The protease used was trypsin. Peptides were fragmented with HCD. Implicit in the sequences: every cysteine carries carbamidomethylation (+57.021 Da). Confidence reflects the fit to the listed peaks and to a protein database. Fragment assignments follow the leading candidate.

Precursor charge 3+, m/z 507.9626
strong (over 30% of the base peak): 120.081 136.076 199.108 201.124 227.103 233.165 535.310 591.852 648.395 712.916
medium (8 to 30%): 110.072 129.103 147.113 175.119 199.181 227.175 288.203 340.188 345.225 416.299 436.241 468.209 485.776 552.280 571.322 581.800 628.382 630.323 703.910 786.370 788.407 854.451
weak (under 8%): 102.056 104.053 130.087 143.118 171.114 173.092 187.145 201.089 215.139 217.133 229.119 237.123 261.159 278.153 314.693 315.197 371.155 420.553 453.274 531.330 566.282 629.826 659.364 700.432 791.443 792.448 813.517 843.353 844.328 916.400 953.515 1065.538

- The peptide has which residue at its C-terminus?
  Arginine (R).

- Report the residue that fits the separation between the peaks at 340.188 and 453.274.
  The peaks are 113.086 apart, matching leucine or isoleucine (L/I) with residue mass 113.084.

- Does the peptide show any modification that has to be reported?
  No modification to report.

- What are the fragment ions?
  175.119 y1 +R
345.225 y3 +LG
571.322 y5 +PE
436.241 y8 2+ +GSR
485.776 y9 2+ +V
535.310 y10 2+ +V
591.852 y11 2+ +L
648.395 y12 2+ +L
712.916 y13 2+ +E
227.103 b2 +PE
340.188 b3 +L
453.274 b4 +L
854.451 y8-NH3
953.515 y9-NH3
703.910 y13-H2O 2+
199.108 a2
143.118 LG-CO internal
171.114 LG internal
199.181 LL-CO internal
227.175 LL internal
102.056 imm. E

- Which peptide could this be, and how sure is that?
  PELLVVGSRPELGR (confidence 0.99)

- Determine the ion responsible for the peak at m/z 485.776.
  The ion y9 2+ accounts for m/z 485.776: the last 9 residues (VGSRPELGR), charge 2+.